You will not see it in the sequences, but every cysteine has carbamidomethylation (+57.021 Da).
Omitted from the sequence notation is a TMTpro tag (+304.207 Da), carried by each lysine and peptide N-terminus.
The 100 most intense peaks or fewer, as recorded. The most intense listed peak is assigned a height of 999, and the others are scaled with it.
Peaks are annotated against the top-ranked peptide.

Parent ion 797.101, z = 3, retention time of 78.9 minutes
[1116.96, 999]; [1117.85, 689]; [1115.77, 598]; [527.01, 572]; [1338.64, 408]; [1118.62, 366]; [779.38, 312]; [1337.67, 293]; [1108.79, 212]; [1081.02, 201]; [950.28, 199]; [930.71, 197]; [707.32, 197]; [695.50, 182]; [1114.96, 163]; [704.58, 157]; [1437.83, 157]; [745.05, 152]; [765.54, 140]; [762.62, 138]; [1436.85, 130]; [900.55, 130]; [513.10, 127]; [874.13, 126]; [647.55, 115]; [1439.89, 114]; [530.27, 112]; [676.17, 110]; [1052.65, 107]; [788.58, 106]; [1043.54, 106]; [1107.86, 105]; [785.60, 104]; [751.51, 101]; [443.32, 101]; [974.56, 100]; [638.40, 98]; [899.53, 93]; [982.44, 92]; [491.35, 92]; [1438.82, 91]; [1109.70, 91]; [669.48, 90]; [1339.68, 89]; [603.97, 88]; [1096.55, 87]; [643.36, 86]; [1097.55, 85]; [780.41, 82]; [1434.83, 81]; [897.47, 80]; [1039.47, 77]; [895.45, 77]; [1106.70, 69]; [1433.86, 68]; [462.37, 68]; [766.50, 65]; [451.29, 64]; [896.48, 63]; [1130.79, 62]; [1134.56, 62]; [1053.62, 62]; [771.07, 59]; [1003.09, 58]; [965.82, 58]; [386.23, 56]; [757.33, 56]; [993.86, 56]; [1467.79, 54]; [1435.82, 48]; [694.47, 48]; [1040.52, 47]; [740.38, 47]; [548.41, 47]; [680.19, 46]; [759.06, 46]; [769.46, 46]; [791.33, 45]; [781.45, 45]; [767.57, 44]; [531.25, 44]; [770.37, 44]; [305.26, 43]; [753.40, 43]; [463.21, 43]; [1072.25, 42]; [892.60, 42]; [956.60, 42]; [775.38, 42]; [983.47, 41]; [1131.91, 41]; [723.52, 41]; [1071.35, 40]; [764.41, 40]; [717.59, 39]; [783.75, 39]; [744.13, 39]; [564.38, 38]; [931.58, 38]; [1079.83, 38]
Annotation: [(386.23, "y4"), (530.27, "y6"), (643.36, "y7"), (757.33, "y8"), (982.44, "y10"), (1039.47, "y11"), (1096.55, "y12"), (1337.67, "y15"), (669.48, "y15^2"), (950.28, "y17^2"), (491.35, "b1"), (462.37, "b2^2"), (1052.65, "b3"), (527.01, "b3^2"), (603.97, "b5^2"), (647.55, "b6^2"), (676.17, "b7^2"), (704.58, "b8^2"), (874.13, "b11^2"), (930.71, "b12^2"), (1079.83, "b16^2"), (740.38, "y8-17"), (443.32, "y5 or y9^2"), (531.25, "y6+i"), (983.47, "y10+i"), (1040.52, "y11+i"), (1053.62, "b3+i")]
Possible identities:
#1 WKEPGSGGPQNLSGPGGR	99%
Modified residues: only the fixed ones | Elemental formula: C92[13C]14H167N27[15N]4O31 | Calculated mass: 2388.2795 Da | Share of listed intensity explained: 27% | Bond coverage: 12 of 17 | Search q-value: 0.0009 | Organism: Homo sapiens | Observed mass: 2388.281 Da | Residues the ladder does not order: P4-G5, P9-Q10, S13-G14, P15-G16, G17-R18

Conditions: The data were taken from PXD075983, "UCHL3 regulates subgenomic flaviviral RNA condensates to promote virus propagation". The specimen is from Homo sapiens. Sample conditions: strain: HEK293; material: streptavidin pulldown of cell lysate; extract: biotinylated proteins (BASU proximity labelling, streptavidin enrichment); mixed conditions: ZIKV sfRNA-BoxB or control RNA motif, Zika virus or mock infection. Enzymatic digestion was performed using trypsin. For these measurements the instrument was Q Exactive HF and fragmentation was done by CID. MS2 resolution: low (0.5 m/z tolerance).